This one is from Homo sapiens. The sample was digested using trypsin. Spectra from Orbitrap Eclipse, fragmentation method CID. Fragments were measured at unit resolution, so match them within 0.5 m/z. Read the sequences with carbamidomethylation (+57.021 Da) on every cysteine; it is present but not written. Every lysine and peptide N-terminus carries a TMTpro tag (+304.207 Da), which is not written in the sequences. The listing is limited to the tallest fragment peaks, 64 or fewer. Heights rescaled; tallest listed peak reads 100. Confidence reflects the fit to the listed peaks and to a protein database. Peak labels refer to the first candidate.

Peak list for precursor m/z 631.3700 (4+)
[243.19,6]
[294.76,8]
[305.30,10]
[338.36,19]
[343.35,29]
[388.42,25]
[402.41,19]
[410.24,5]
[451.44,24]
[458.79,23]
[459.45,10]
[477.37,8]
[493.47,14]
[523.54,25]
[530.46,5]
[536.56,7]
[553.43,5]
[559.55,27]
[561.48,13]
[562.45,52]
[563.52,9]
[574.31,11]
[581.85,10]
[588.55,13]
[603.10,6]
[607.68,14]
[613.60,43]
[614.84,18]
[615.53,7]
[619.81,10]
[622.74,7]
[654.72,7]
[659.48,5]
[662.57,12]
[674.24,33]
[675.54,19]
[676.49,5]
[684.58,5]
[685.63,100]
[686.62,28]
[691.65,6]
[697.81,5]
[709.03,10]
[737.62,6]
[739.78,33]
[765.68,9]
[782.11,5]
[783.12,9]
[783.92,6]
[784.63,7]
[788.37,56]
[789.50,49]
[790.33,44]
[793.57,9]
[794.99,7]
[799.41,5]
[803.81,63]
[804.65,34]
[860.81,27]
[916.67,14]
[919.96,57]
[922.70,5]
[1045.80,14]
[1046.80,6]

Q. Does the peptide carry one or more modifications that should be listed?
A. Modifications to report: none.

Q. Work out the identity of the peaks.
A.
- y2^2, 294.76
- b4^2, 338.36
- y3^2, 343.35
- b5^2, 402.41
- y1, 451.44
- y7^3, 493.47
- b7^2, 523.54
- y4^2, 559.55
- b3, 562.45
- b3 iso1, 563.52
- y9^3, 574.31
- y2, 588.55
- y6^2, 674.24
- b4, 675.54
- b4 iso1, 676.49
- y3, 685.63
- y3 iso1, 686.62
- y7^2, 739.78
- y9^2, 860.81
- b6, 916.67
- b11^2, 919.96
- b7, 1045.80
- b7 iso1, 1046.80

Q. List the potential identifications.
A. AADLQLEMTQKPHK
Certainty: 0.99

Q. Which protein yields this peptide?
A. Branched-chain-amino-acid aminotransferase, mitochondrial (BCAT2, O15382), residues 34 to 47.

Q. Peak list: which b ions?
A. b3, b4, b5, b6, b7 and b11.

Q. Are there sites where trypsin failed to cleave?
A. It has none.